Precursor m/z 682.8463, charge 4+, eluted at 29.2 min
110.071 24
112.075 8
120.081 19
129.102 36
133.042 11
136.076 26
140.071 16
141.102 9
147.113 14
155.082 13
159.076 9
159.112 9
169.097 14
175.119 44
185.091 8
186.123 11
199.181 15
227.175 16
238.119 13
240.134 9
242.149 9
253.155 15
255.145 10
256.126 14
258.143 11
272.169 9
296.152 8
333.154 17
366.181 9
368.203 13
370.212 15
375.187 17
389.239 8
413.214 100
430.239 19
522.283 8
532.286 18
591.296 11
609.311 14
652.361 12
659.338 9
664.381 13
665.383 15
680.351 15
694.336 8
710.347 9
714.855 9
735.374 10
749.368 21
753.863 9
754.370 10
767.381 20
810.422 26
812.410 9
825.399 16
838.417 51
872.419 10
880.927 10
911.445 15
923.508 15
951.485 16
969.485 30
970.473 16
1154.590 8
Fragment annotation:
- 147.113: y1
- 389.239: y3
- 735.374: y6
- 872.419: y7
- 969.485: y8
- 1154.590: y10
- 659.338: y11^2+
- 825.399: y14^2+
- 368.203: b4
- 522.283: b6
- 609.311: b7
- 680.351: b8
- 767.381: b9
- 838.417: b10
- 951.485: b11
- 129.102: y1-18
- 258.143: y2-18
- 714.855: y12-17^2+
- 880.927: y15-17^2+
- 591.296: b7-18
- 296.152: b7-18^2+
- 749.368: b9-18
- 375.187: b9-18^2+
- 810.422: a10
- 923.508: a11
- 333.154: QGF internal
- 694.336: PHC[+57.0215]SVL internal
- 110.071: immonium H
- 120.081: immonium F
- 133.042: immonium C(cam)
- 136.076: immonium Y
Proposed peptide: RGPGPGSASALQGFQYGKPHC[+57.0215]SVLEK (prob. 0.99)
PTMs: carbamidomethylation on C21 | Molecular formula: C119H186N36O36S | Monoisotopic mass: 2727.3551 Da | Precursor error: +0.4 ppm | Explained intensity: 50% | Bond coverage: 15 of 25 | Observed mass: 2727.356 Da | Order taken from the database: R1-G4, P5-G6, G13-Q15, G17-K18, C21-V23, L24-E25

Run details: Sample details: run type: standard. Fragmentation | HCD. The peptides are synthetic standards.